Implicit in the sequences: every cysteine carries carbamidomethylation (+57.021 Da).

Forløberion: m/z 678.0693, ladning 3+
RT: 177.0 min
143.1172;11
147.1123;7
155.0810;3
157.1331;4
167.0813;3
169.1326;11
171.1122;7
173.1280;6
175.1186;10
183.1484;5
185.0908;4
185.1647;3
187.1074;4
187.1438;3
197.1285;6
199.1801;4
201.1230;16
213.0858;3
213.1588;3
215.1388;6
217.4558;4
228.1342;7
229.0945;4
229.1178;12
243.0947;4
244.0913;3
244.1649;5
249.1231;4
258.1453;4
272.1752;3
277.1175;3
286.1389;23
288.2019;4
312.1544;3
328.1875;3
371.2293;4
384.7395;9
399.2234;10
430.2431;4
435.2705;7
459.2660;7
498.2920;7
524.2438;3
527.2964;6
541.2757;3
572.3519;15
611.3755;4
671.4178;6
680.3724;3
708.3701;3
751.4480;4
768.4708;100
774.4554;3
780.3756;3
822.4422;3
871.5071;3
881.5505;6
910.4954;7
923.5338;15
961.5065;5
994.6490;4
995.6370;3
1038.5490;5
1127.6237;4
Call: AVDLVLNNAQLIPVLGNLR
Match confidence: 99%
Formula: C91H158N26O26
Calculated monoisotopic mass: 2031.1841 Da
Precursor error: +1.0 ppm
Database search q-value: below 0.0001
Protein: Peroxiredoxin-5 (prdx5, Q502C8)
Organism: Danio rerio
Precursor neutral mass: 2031.186 Da
Peaks accounted for: 175.1186: y1 | 288.2019: y2 | 459.2660: y4 | 572.3519: y5 | 671.4178: y6 | 768.4708: y7 | 384.7395: y7(2+) | 881.5505: y8 | 171.1122: b2 | 286.1389: b3 | 399.2234: b4 | 498.2920: b5 | 611.3755: b6 | 910.4954: b9 | 1038.5490: b10 | 751.4480: y7-NH3 | 143.1172: a2 | 258.1453: a3 | 371.2293: a4 | 169.1326: int PV-CO | 185.1647: int LV-CO | 197.1285: int PV | 201.1230: int DL-CO | 213.1588: int LV | 228.1342: int LN | 229.0945: int NN | 229.1178: int DL | 328.1875: int VDL

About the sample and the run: This one is from Danio rerio. Sample details: material: whole brain homogenate. The digestion used trypsin. Spectrometer: Q Exactive.